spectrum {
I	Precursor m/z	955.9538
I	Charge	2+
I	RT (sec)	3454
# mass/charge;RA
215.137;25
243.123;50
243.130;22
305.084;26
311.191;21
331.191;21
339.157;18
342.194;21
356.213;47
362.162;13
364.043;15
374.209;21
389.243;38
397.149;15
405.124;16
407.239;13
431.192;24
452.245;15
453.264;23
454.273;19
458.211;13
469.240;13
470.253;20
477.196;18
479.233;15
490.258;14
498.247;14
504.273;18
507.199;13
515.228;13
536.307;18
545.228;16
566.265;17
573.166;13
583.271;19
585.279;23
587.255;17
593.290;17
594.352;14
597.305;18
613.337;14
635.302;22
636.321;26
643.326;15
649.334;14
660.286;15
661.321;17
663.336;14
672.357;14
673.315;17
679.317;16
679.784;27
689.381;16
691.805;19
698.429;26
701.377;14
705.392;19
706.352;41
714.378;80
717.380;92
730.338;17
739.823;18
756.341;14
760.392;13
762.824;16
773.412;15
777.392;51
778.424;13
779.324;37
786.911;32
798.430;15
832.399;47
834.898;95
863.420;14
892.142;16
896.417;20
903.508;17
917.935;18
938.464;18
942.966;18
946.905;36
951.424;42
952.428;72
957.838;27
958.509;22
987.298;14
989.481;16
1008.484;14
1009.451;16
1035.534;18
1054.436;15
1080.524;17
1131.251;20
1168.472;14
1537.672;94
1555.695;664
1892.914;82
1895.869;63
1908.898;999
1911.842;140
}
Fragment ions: 1555.695 -> y14 | 834.898 -> y15²⁺ | 1537.672 -> y14-H2O | 717.380 -> b6 | 777.392 -> y7 | 356.213 -> b3 | 832.399 -> b7 | 706.352 -> y6 | 389.243 -> y3 | 215.137 -> a2 | 453.264 -> b4 | 243.130 -> b2 | 635.302 -> y5 | 504.273 -> y4 | 477.196 -> internal-PTYD | 536.307 -> b5-H2O | 679.317 -> y12²⁺ | 689.381 -> a6
Call: LEIPTYDSNTAAMDTIR (0.99)
Mods: none; Formula: C81H131N21O30S; Calculated monoisotopic mass: 1909.9091 Da; Precursor mass error: -8.4 ppm; Matched intensity: 32%; Cleavages seen: 11 of 16; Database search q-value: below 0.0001; Precursor neutral mass: 1909.893 Da

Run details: The digest was prepared with trypsin.